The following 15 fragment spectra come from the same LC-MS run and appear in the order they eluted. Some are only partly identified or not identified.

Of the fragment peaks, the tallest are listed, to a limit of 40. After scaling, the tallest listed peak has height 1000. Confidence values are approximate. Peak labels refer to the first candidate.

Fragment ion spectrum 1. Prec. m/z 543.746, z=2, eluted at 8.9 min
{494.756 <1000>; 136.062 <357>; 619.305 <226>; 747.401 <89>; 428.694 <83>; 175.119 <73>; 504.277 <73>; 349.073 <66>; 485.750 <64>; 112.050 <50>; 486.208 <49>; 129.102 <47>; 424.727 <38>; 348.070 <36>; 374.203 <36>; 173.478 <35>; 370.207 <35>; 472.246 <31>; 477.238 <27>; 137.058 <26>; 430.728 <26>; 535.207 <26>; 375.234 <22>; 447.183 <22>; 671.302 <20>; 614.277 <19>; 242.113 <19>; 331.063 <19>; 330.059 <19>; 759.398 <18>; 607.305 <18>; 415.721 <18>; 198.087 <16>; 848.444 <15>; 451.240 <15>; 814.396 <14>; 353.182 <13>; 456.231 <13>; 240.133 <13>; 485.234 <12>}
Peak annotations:
175.119: y1 +R
375.234: y3 +TV
504.277: y4 +E
619.305: y5 +D
747.401: y6 +K
374.203: y6++
848.444: y7 +T
424.727: y7++
415.721: y7-H2O++
451.240: y8-H2O++
242.113: b3-H3PO4
370.207: b4-H3PO4
485.234: b5-H3PO4
614.277: b6-H3PO4
814.396: b8-H3PO4
494.756: precursor-H3PO4++
Peptide: S[Phospho]ATKDETVR
How sure: fairly confident, 85%
Alternative assignments: SAT[Phospho]KDETVR (doubtful, 10%)
The peaks do not settle the modification site.
Monoisotopic mass: 1085.4754 Da; Bond coverage: 6 of 8; Protein match: Large ribosomal subunit assembly factor BipA (typA, T0BQD3); Species: Alicyclobacillus acidoterrestris

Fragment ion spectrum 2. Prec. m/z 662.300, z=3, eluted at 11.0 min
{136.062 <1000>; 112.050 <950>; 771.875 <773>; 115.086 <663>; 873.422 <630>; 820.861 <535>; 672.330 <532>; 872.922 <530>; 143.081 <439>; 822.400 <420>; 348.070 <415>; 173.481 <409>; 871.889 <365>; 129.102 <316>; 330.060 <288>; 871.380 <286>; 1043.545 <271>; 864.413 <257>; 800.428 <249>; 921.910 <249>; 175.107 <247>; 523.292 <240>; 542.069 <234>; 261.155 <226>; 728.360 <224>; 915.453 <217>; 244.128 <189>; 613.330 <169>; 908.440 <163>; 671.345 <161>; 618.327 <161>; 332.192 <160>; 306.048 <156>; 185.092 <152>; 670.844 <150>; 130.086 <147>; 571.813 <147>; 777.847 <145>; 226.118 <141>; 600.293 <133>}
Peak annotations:
261.155: y2 +NK
332.192: y3 +A
672.330: y6 +PNE
800.428: y7 +K
915.453: y8 +D
1043.545: y9 +K
571.813: y10++ +V
820.861: y14++
871.380: y15++ +T
921.910: y16++ +T
143.081: b2 +AA
244.128: b3 +T
129.102: y1-H2O
130.086: y1-NH3
613.330: y11-H3PO4++
670.844: y12-H3PO4++
728.360: y13-H3PO4++
771.875: y14-H3PO4++
822.400: y15-H3PO4++
872.922: y16-H3PO4++
908.440: y17-H3PO4++
226.118: b3-H2O
115.086: a2
671.345: y12-H3PO4++ isotope
871.889: y15++ isotope
873.422: y16-H3PO4++ isotope
Peptide: AATTSDDT[Phospho]VKDKPNEANK
How sure: confident, 99%
Alternative assignments: none
Monoisotopic mass: 1983.8786 Da; Bond coverage: 10 of 17; Protein match: Membrane protein insertase YidC (yidC, T0BQM5); Species: Alicyclobacillus acidoterrestris

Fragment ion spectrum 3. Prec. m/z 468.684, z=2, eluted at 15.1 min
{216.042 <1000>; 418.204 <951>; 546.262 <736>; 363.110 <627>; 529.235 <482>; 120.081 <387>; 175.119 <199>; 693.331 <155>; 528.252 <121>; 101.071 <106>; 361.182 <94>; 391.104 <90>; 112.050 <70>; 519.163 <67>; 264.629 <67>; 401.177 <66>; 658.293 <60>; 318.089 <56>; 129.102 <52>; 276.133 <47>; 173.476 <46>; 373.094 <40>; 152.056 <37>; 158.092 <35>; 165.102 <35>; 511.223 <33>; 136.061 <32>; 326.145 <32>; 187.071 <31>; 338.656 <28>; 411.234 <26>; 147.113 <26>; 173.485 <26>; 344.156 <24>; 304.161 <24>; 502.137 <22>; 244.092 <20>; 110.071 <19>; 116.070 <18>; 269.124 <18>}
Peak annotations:
175.119: y1 +R
304.161: y2 +E
361.182: y3 +G
418.204: y4 +G
546.262: y5 +Q
693.331: y6 +F
391.104: b2 +Y[Phospho]F
519.163: b3 +Q
158.092: y1-NH3
344.156: y3-NH3
401.177: y4-NH3
528.252: y5-H2O
529.235: y5-NH3
264.629: y5-H2O++
338.656: y6-NH3++
373.094: b2-H2O
502.137: b3-NH3
216.042: a1
363.110: a2
187.071: int GE
244.092: int GGE
276.133: int FQ
101.071: Imm-Q
120.081: Imm-F
Peptide: Y[Phospho]FQGGER
How sure: confident, 99%
Alternative assignments: none
Monoisotopic mass: 935.3538 Da; Bond coverage: 6 of 6; Protein match: Inosine-5'-monophosphate dehydrogenase (guaB, A0A9E6ZJ65); Species: Alicyclobacillus acidoterrestris

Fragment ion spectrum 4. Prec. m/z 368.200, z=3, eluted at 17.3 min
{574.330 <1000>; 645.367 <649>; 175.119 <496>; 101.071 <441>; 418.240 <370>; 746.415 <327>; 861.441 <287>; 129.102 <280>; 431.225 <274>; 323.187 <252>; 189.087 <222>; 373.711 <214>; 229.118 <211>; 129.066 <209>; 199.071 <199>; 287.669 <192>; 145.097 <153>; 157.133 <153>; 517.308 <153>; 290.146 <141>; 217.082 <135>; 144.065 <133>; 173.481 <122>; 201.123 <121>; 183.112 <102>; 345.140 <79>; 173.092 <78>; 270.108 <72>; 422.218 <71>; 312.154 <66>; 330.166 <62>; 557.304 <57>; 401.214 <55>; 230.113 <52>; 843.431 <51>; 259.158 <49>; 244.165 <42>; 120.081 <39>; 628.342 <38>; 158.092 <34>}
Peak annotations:
175.119: y1 +R
290.146: y2 +D
418.240: y3 +K
517.308: y4 +V
259.158: y4++
574.330: y5 +G
287.669: y5++
645.367: y6 +A
323.187: y6++
746.415: y7 +T
373.711: y7++
861.441: y8 +D
431.225: y8++
129.066: b2 +GA
158.092: y1-NH3
401.214: y3-NH3
557.304: y5-NH3
628.342: y6-NH3
843.431: y8-H2O
422.218: y8-H2O++
101.071: a2
145.097: int TA-CO
173.092: int TA
189.087: int DT-CO
199.071: int DT-H2O
201.123: int LD-CO
217.082: int DT
229.118: int LD
230.113: int TAG
312.154: int LDT-H2O
330.166: int LDT
345.140: int DTAG
Peptide: GALDTAGVKDR
How sure: confident, 99%
Alternative assignments: none
Monoisotopic mass: 1101.5778 Da; Bond coverage: 9 of 10; Protein match: Small ribosomal subunit protein uS12 (rpsL, T0BYK5); Species: Alicyclobacillus acidoterrestris

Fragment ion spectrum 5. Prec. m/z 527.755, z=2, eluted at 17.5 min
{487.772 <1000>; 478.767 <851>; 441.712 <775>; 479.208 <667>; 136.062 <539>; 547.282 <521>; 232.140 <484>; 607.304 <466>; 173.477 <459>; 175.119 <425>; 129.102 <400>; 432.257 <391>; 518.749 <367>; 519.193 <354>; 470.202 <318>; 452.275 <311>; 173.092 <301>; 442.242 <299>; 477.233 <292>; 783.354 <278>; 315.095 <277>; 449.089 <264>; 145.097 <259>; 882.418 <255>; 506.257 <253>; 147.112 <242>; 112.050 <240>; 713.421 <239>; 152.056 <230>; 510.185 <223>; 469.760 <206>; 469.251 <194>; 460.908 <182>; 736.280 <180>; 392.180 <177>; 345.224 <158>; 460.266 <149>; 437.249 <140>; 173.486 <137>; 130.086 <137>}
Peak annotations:
175.119: y1 +R
232.140: y2 +G
345.224: y3 +L
432.257: y4 +S
547.282: y5 +D
437.249: y8++ +AVR
478.767: precursor-H3PO4++
518.749: precursor-H2O++
442.242: int AVRD
Peptide: T[Phospho]AVRDSLGR
How sure: fairly confident, 95%
Alternative assignments: none
Monoisotopic mass: 1053.4968 Da; Bond coverage: 6 of 8; Protein match: Ribonuclease J (rnj, A0A9E7CT60); Species: Alicyclobacillus acidoterrestris

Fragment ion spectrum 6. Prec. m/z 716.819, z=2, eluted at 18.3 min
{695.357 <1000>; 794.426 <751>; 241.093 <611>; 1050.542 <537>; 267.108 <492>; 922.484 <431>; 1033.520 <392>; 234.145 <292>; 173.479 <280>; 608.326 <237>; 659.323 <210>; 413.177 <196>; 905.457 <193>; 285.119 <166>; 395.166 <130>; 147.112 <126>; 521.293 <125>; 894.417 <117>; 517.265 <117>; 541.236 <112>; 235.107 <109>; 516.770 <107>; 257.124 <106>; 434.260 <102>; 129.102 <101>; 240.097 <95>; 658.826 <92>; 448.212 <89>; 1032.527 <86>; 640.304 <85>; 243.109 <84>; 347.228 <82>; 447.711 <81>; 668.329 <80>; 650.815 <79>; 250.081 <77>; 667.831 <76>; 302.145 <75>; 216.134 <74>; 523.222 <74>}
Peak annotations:
147.112: y1 +K
234.145: y2 +S
347.228: y3 +L
434.260: y4 +S
521.293: y5 +S
608.326: y6 +S
695.357: y7 +S
794.426: y8 +V
922.484: y9 +Q
1050.542: y10 +Q
129.102: y1-H2O
216.134: y2-H2O
905.457: y9-NH3
1032.527: y10-H2O
1033.520: y10-NH3
516.770: y10-H2O++
517.265: y10-NH3++
285.119: b3-H3PO4
413.177: b4-H3PO4
541.236: b5-H3PO4
640.304: b6-H3PO4
667.831: precursor-H3PO4++
243.109: int NQ
257.124: int QQ
668.329: precursor-H3PO4++ isotope
Peptide: S[Phospho]TNQQVSSSSLSK
How sure: leaning, 65%
Alternative assignments: ST[Phospho]NQQVSSSSLSK (doubtful, 35%)
The peaks do not settle the modification site.
Protein match: M20/M25/M40 family metallo-hydrolase (K1I37_17435, T0D6J4); Species: Alicyclobacillus acidoterrestris

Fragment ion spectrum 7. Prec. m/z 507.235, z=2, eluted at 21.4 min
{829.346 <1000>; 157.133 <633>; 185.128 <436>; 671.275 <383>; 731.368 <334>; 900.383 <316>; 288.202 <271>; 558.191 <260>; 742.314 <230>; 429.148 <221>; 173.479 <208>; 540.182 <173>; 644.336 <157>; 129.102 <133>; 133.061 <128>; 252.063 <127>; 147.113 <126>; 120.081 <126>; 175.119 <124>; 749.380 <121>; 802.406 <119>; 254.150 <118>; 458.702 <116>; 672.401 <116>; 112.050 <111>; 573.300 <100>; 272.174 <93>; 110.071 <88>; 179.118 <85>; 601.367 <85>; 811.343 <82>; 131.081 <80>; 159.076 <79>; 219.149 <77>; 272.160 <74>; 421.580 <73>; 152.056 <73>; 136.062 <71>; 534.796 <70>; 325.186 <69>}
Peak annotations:
429.148: y3 +SRS[Phospho]
558.191: y4 +E
671.275: y5 +L
742.314: y6 +A
829.346: y7 +S
900.383: y8 +A
185.128: b2 +LA
272.160: b3 +S
540.182: y4-H2O
573.300: y5-H3PO4
644.336: y6-H3PO4
731.368: y7-H3PO4
802.406: y8-H3PO4
254.150: b3-H2O
325.186: b4-H2O
157.133: a2
131.081: int AS-CO
159.076: int AS
Peptide: LASALESRS[Phospho]
How sure: fairly confident, 85%
Alternative assignments: LASALES[Phospho]RS (doubtful, 10%)
The peaks do not settle the modification site.
Monoisotopic mass: 1012.4590 Da; Bond coverage: 6 of 8; Protein match: Glutamate--tRNA ligase (gltX, T0BZR7); Species: Alicyclobacillus acidoterrestris

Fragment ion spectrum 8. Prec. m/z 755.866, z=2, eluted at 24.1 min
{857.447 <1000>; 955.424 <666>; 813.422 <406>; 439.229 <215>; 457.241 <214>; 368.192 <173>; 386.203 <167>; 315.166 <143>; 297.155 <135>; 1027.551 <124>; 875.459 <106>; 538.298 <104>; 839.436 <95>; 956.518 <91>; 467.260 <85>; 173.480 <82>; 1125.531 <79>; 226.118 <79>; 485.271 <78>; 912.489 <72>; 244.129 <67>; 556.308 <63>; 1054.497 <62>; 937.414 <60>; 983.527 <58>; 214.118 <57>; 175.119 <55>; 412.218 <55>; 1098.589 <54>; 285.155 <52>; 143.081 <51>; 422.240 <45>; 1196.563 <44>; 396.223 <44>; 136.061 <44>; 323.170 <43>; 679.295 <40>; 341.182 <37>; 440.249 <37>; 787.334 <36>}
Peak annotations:
175.119: y1 +R
787.334: y7
955.424: y9 +PA
1054.497: y10 +V
1125.531: y11 +A
1196.563: y12 +A
143.081: b2 +AA
214.118: b3 +A
315.166: b4 +T
386.203: b5 +A
457.241: b6 +A
556.308: b7 +V
857.447: y9-H3PO4
937.414: y9-H2O
956.518: y10-H3PO4
1027.551: y11-H3PO4
1098.589: y12-H3PO4
297.155: b4-H2O
368.192: b5-H2O
439.229: b6-H2O
538.298: b7-H2O
226.118: int AAT-H2O
244.129: int AAT
Peptide: AAATAAVPAAAT[Phospho]TTSR
How sure: doubtful, 30%
Alternative assignments: AAATAAVPAAATTTS[Phospho]R (doubtful, 25%); AAATAAVPAAATT[Phospho]TSR (doubtful, 25%); AAATAAVPAAATTT[Phospho]SR (doubtful, 20%)
The peaks do not settle the modification site.
Protein match: Membrane protein insertase YidC (yidC, T0BQM5); Species: Alicyclobacillus acidoterrestris

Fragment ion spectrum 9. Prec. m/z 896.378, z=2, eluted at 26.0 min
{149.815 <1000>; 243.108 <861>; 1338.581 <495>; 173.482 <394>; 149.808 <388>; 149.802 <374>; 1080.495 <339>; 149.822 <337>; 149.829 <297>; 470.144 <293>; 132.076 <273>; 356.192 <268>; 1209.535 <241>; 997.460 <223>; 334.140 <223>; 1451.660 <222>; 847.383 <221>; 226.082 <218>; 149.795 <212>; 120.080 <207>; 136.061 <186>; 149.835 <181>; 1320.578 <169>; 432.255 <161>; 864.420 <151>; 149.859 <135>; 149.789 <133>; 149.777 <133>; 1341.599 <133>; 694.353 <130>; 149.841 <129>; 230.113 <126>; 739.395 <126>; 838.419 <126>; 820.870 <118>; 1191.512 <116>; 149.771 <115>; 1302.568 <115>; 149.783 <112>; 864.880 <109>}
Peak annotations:
432.255: y3 +REK
694.353: y5 +FD
997.460: y8 +TSD
243.108: b2 +NQ
356.192: b3 +I
1080.495: y9-H3PO4
1209.535: y10-H3PO4
1338.581: y11-H3PO4
1451.660: y12-H3PO4
226.082: b2-NH3
847.383: precursor-H3PO4++
120.080: Imm-F
Peptide: NQIEET[Phospho]TSDFDREK
How sure: fairly confident, 90%
Alternative assignments: NQIEETTS[Phospho]DFDREK (doubtful, 5%)
The peaks do not settle the modification site.
Monoisotopic mass: 1790.7360 Da; Bond coverage: 5 of 13; Protein match: Chaperonin GroEL (groL, T0BTI8); Species: Alicyclobacillus acidoterrestris

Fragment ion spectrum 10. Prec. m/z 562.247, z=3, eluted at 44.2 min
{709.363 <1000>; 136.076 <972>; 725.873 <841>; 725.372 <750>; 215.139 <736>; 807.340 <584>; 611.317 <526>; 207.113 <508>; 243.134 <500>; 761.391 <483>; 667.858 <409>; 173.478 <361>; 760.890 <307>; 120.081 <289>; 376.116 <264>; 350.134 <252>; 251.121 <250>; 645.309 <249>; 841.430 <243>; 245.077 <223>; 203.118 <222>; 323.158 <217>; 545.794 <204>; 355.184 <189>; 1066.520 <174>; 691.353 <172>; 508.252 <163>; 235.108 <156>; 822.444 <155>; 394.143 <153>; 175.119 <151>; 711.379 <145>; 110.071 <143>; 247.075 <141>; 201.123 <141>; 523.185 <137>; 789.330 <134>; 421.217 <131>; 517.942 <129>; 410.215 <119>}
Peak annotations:
807.340: y7
243.134: b2 +LE
410.215: y4-H3PO4
709.363: y7-H3PO4
789.330: y7-H2O
355.184: y7-H3PO4++
822.444: y8-H3PO4
1066.520: y10-H3PO4
215.139: a2
376.116: int MDE
394.143: int FMD
523.185: int EFMD
110.071: Imm-H
120.081: Imm-F
Peptide: LEFMDELPTTHS[Phospho]GK
How sure: leaning, 80%
Alternative assignments: LEFMDELPTT[Phospho]HSGK (doubtful, 5%)
The peaks do not settle the modification site.
Protein match: Acyl--CoA ligase (K1I37_18435, T0DT59); Species: Alicyclobacillus acidoterrestris

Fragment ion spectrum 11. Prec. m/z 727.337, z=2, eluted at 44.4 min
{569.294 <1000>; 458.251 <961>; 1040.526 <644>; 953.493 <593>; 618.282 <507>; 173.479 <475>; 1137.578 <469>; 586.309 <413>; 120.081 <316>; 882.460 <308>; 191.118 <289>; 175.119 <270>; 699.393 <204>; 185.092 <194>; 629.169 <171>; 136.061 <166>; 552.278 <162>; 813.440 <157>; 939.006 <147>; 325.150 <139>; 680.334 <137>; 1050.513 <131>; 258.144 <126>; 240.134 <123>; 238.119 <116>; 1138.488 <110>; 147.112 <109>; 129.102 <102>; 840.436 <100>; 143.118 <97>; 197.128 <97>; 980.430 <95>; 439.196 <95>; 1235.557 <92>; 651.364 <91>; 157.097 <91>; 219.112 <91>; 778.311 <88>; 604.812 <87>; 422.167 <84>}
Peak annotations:
175.119: y1 +R
458.251: y3 +PW
586.309: y4 +Q
699.393: y5 +I
813.440: y6 +N
980.430: y7 +S[Phospho]
1235.557: y10 +PSA
618.282: y10++
219.112: b2 +FA
882.460: y7-H3PO4
953.493: y8-H3PO4
1040.526: y9-H3PO4
1137.578: y10-H3PO4
604.812: y11-H3PO4++
191.118: a2
157.097: int PS-CO
185.092: int PS
120.081: Imm-F
Peptide: FAPSAS[Phospho]NIQPWR
How sure: confident, 99%
Alternative assignments: none
Monoisotopic mass: 1452.6551 Da; Bond coverage: 7 of 11; Protein match: Nitroreductase family protein (K1I37_19605, T0BHB3); Species: Alicyclobacillus acidoterrestris

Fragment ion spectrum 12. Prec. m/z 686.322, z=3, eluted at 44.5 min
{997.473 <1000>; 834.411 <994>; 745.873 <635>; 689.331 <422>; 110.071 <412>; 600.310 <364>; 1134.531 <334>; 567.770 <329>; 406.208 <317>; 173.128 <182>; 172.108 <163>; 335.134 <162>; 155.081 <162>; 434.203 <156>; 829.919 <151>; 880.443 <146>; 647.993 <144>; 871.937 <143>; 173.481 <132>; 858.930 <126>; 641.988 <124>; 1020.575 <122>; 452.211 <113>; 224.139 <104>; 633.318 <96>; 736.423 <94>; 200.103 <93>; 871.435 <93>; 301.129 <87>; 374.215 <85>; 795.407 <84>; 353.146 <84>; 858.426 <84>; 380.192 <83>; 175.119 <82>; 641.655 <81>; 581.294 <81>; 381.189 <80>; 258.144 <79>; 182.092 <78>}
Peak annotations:
175.119: y1 +R
374.215: y3 +QA
600.310: y5 +PE
834.411: y7 +FS
997.473: y8 +Y
1134.531: y9 +H
567.770: y9++
689.331: y12++ +GSV
745.873: y13++ +L
795.407: y14++ +V
200.103: b2 +QA
829.919: y15-H3PO4++
880.443: y16-H3PO4++
182.092: b2-H2O
172.108: a2
258.144: int LGS
301.129: int HY
381.189: int GSVH
110.071: Imm-H
Peptide: QATS[Phospho]VLGSVHYFSPEQAR
How sure: fairly confident, 90%
Alternative assignments: QAT[Phospho]SVLGSVHYFSPEQAR (doubtful, 10%)
The peaks do not settle the modification site.
Monoisotopic mass: 2055.9415 Da; Bond coverage: 10 of 17; Protein match: Serine/threonine-protein kinase PrkC (pknB, T0DQ25); Species: Alicyclobacillus acidoterrestris

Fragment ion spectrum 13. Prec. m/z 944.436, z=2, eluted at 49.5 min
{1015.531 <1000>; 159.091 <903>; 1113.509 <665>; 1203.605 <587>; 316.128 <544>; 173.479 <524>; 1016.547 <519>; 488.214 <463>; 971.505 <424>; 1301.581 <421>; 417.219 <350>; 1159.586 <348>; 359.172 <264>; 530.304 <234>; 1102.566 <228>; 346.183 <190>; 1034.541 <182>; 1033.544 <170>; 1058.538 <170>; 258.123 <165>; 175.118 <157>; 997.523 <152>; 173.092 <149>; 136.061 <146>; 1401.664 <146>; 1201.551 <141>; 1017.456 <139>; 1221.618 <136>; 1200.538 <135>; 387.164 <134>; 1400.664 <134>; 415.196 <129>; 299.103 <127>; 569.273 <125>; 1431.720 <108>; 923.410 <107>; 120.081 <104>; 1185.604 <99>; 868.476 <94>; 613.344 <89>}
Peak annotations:
175.118: y1 +R
346.183: y4 +GGG
417.219: y5 +A
530.304: y6 +I
1113.509: y11
1200.538: y12 +S
1301.581: y13 +T
1400.664: y14 +V
173.092: b2 +TA
359.172: b3 +W
488.214: b4 +E
613.344: y7-H3PO4
1015.531: y11-H3PO4
1102.566: y12-H3PO4
1203.605: y13-H3PO4
1431.720: y15-H3PO4
569.273: b5-H2O
258.123: int AW
316.128: int WE
387.164: int AWE
415.196: int WEV
120.081: Imm-F
159.091: Imm-W
1201.551: y12 isotope
1401.664: y14 isotope
Peptide: TAWEVTSPGFTT[Phospho]IAGGGR
How sure: fairly confident, 85%
Alternative assignments: TAWEVTSPGFT[Phospho]TIAGGGR (doubtful, 10%)
The peaks do not settle the modification site.
Monoisotopic mass: 1886.8564 Da; Bond coverage: 10 of 17; Protein match: Histidine--tRNA ligase (hisS, T0BKE8); Species: Alicyclobacillus acidoterrestris

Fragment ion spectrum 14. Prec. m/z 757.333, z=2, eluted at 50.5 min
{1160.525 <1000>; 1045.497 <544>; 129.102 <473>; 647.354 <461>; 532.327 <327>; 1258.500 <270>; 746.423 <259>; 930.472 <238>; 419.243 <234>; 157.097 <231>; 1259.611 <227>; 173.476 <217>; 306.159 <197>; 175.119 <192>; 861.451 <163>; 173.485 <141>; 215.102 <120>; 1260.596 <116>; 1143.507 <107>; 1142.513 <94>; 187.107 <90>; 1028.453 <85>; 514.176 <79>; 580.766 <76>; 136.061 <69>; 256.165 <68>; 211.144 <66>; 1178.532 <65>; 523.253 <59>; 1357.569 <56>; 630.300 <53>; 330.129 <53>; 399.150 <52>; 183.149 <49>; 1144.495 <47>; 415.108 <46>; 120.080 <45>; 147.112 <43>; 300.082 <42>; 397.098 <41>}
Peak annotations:
175.119: y1 +R
306.159: y2 +M
419.243: y3 +L
532.327: y4 +L
647.354: y5 +D
746.423: y6 +V
861.451: y7 +D
1028.453: y8 +S[Phospho]
1258.500: y10 +DD
1357.569: y11 +V
157.097: b2 +GV
256.165: b3 +V
930.472: y8-H3PO4
1045.497: y9-H3PO4
523.253: y9-H3PO4++
1160.525: y10-H3PO4
580.766: y10-H3PO4++
630.300: y11-H3PO4++
129.102: a2
187.107: int VD-CO
215.102: int VD
330.129: int VDD
Peptide: GVVDDS[Phospho]DVDLLMR
How sure: confident, 99%
Alternative assignments: none
Monoisotopic mass: 1512.6531 Da; Bond coverage: 10 of 12; Protein match: Orotate phosphoribosyltransferase (pyrE, A0A9E6ZJD2); Species: Alicyclobacillus acidoterrestris

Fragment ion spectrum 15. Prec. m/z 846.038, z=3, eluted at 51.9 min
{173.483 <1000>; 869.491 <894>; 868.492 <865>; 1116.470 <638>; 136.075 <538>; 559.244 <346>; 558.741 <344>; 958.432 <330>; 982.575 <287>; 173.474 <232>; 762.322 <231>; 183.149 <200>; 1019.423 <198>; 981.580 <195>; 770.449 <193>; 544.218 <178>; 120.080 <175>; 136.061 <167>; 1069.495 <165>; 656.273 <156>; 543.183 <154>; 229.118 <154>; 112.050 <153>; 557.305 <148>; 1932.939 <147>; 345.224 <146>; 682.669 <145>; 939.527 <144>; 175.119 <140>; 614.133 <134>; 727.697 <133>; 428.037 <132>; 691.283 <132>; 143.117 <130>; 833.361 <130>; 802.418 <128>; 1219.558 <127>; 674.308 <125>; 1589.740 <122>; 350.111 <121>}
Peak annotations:
544.218: y4
691.283: y5 +F
762.322: y6 +A
833.361: y7 +A
1019.423: y9 +GE
1116.470: y10 +P
558.741: y10++
958.432: b9
543.183: b5-NH3
656.273: b6-NH3
120.080: Imm-F
136.075: Imm-Y
559.244: y10++ isotope
Peptide: QAMDNLGLDYVEAPGEAAFY[Phospho]GPK
How sure: fairly confident, 90%
Alternative assignments: none
Monoisotopic mass: 2535.1029 Da; Bond coverage: 7 of 22; Protein match: Threonine--tRNA ligase (thrS, T0DP03); Species: Alicyclobacillus acidoterrestris

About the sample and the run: Species: Alicyclobacillus acidoterrestris. The study asks how the juice-spoilage bacterium Alicyclobacillus acidoterrestris responds to acid stress at the level of protein phosphorylation. Log-phase cells were moved into medium at pH 2.0, 2.5, 3.0 or 4.0 (control) for 20 or 60 minutes and analysed by quantitative phosphoproteomics. Cells ground in liquid nitrogen, lysed in urea buffer, TCA precipitated, trypsin digested, reduced and alkylated; phosphopeptides enriched; LC-MS/MS on Q Exactive HF. Conditions of this sample: material: cells; medium: AAM medium. The enzyme used for digestion was trypsin. Instrument: Q Exactive HF (fragmentation by HCD).